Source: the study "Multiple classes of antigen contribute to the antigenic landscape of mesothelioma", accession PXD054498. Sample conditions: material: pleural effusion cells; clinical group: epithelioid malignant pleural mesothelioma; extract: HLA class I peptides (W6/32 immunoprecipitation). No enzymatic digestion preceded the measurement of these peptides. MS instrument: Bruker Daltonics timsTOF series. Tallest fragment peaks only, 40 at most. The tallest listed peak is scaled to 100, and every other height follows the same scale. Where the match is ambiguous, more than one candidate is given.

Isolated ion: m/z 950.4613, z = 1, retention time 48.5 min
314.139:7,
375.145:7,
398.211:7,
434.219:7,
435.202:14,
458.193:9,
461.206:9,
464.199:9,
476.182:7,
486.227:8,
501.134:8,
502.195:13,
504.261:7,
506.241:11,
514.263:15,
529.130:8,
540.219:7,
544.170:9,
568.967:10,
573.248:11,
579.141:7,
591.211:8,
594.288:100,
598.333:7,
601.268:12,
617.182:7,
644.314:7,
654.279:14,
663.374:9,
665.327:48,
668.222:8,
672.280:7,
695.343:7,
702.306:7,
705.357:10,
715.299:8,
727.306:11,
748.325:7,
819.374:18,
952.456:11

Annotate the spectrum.
y5 594.29; y6 665.33; b8 819.37; b7-H2O 654.28; a7 644.31; b7 672.28

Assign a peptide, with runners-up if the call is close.
GEVAPSMFL (95%)

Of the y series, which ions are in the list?
y5 and y6.

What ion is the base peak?
m/z 594.288: y5, the last 5 residues (PSMFL), charge 1+.